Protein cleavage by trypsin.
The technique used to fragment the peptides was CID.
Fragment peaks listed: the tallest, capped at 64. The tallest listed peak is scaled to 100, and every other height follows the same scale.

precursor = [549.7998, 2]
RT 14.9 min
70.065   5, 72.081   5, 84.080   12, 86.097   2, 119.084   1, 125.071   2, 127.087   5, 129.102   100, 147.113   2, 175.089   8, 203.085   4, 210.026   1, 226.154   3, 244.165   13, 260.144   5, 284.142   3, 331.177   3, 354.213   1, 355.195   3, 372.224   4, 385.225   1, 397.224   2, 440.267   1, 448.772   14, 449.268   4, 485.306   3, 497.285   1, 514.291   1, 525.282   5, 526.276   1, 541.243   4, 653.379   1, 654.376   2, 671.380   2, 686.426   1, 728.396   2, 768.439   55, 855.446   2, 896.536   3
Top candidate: AMKGHKMAPK (strong)
Chemical formula: C47H83N15O11S2; Precursor error: +1.1 ppm; Share of listed intensity explained: 52%; Cleavages seen: 4 of 9; Observed mass: 1097.585 Da
Ion assignments: 70.065 (imm P), 84.080 (imm K-NH3), 129.102 (y1-H2O), 147.113 (y1), 175.089 (a2), 203.085 (b2), 226.154 (y2-H2O), 244.165 (y2), 331.177 (b3)